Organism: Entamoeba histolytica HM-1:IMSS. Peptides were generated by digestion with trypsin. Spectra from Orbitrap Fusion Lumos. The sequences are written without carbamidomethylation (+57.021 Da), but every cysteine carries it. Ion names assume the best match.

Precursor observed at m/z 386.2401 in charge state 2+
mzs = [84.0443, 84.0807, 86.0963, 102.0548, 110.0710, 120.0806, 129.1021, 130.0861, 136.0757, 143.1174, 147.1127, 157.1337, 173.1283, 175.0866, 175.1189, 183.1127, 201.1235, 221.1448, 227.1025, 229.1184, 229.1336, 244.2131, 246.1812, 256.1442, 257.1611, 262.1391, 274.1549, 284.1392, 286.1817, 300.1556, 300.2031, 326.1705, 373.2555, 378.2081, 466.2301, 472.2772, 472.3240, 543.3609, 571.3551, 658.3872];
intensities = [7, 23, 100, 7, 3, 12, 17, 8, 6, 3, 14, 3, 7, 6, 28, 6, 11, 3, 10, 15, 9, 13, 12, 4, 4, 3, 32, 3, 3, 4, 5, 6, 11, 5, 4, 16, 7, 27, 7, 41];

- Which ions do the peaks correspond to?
  imm L/I (86.0963); y6 (658.3872); y1 (175.1189); y5 (543.3609); b2 (229.1184); y3 (373.2555); a2 (201.1235); y4 (472.3240); b3 (300.1556); y2-NH3 (257.1611)

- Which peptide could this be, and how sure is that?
  IDAVVVR
Assignment confidence: 98%
Runners-up: none in contention

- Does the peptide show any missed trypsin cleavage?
  None.

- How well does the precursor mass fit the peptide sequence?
  theoretical_mz=386.2398; error=+0.8 ppm.

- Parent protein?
  Cullin, putative (EHI_148160, C4LSY6), residues 643 to 649.